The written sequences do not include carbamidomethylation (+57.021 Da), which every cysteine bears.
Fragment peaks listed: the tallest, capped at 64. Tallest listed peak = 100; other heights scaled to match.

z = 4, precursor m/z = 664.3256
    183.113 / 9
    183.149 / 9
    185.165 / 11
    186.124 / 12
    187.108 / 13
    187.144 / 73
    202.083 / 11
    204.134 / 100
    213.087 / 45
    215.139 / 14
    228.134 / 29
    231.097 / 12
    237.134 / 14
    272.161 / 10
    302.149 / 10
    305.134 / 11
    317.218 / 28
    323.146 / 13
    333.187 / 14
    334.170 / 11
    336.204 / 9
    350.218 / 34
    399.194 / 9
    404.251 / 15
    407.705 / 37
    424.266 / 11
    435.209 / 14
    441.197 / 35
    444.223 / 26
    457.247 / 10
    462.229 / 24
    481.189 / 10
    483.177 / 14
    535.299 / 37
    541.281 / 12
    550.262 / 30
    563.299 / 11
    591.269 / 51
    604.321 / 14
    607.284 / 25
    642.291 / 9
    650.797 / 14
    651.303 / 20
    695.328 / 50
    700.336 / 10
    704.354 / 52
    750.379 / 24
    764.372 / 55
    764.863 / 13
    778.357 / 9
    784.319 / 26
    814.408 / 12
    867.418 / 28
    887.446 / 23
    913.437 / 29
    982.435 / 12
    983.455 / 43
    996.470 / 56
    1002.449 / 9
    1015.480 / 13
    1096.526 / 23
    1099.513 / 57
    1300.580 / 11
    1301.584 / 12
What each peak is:
- 204.134: y2
- 317.218: y3
- 404.251: y4
- 750.379: y7
- 887.446: y8
- 444.223: y8²⁺
- 1002.449: y9
- 1099.513: y10
- 550.262: y10²⁺
- 607.284: y11²⁺
- 1300.580: y12
- 650.797: y12²⁺
- 700.336: y13²⁺
- 764.372: y15²⁺
- 350.218: b3
- 535.299: b5
- 695.328: b6
- 913.437: b8
- 186.124: y2-H2O
- 187.108: y2-NH3
- 642.291: y12-NH3²⁺
- 996.470: b9-H2O
- 185.165: a2
- 187.144: internal-TI-CO
- 202.083: internal-SN
- 213.087: internal-PD
- 215.139: internal-TI
- 228.134: internal-GAV
- 237.134: internal-VH
- 272.161: internal-TIG
- 323.146: internal-HGQ
- 483.177: internal-HGQC
- 651.303: y12²⁺ isotope
- 1301.584: y12 isotope
Top hit: LVHGQCFATIGAVSNPDHMNTSIGK, toss-up, 50%; LVHGQCFATLGAVSNPDHMNTSIGK, toss-up, 50%
I/L variants: identical fragment masses.

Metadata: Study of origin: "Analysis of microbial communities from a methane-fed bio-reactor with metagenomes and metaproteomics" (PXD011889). Microbial communities from a methane-fed bioreactor using selenate as the electron acceptor were studied to link community members to methane oxidation and selenate reduction. Metagenomes from biological replicates served as the protein database for metaproteomic detection of expressed proteins. The sample: organism: bioreactor microbial community (Methylocystis, Pseudoxanthomonas, Meiothermus); treatment: methane with selenate as electron acceptor. Peptides were produced with trypsin as the protease. MS/MS on Q Exactive Plus, fragmentation by HCD.